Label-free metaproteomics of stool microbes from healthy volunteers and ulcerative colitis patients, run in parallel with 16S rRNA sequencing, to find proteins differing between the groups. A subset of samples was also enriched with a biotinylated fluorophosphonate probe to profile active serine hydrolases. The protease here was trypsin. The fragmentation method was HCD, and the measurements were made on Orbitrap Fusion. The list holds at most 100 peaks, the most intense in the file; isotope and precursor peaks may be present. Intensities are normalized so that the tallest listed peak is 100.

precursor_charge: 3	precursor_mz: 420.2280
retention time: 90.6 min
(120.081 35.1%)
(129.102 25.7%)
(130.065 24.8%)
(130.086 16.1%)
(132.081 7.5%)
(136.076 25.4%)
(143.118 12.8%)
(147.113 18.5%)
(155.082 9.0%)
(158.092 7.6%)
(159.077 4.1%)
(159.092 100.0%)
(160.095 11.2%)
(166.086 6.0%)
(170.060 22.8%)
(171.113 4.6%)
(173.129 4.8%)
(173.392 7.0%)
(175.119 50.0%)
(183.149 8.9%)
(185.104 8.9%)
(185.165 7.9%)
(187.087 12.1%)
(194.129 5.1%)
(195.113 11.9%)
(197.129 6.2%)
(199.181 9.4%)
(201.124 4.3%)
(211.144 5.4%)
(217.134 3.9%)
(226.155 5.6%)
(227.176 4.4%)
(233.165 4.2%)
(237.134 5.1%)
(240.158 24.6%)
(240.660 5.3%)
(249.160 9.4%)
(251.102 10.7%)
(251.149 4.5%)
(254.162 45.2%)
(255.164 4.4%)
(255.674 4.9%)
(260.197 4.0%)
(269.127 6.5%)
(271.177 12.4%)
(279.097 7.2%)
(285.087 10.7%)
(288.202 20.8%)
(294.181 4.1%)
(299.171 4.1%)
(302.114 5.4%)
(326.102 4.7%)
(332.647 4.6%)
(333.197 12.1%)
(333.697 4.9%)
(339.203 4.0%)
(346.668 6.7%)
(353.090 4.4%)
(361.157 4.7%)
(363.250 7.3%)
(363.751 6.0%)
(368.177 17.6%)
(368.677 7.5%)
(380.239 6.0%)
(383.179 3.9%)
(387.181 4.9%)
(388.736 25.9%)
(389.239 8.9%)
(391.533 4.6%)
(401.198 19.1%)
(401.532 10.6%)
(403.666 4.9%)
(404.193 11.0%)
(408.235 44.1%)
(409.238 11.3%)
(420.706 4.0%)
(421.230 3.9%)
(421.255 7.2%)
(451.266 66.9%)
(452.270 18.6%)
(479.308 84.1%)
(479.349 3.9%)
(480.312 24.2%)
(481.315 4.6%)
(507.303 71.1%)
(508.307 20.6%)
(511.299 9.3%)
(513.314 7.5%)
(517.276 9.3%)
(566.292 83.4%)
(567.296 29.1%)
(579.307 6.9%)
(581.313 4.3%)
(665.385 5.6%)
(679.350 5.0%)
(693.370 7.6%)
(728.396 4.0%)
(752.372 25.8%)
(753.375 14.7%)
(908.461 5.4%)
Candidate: PRPGVWDYIR, 99%
Modifications: none; Elemental formula: C59H87N17O14; Monoisotopic mass: 1257.6618 Da; Intensity explained: 59%; Backbone bonds with an ion: 9 of 9; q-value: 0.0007; Precursor neutral mass: 1257.662 Da
Peak annotations:
imm Y	136.076
internal PG	155.082
y1-17	158.092
imm W	159.092
imm W 13C	160.095
y1	175.119
b2-17	237.134
internal DY-28	251.102
b2	254.162
b2 13C	255.164
y2-17	271.177
internal DY	279.097
y2	288.202
internal WD	302.114
y5-17(2+)	368.177
y5-17(2+) 13C	368.677
a4	380.239
b4	408.235
b4 13C	409.238
y3	451.266
y3 13C	452.270
a5	479.308
a5 13C	480.312
a5 13C2	481.315
b5	507.303
b5 13C	508.307
y4	566.292
y4 13C	567.296
y9(2+)	581.313
y5	752.372
y5 13C	753.375
y7	908.461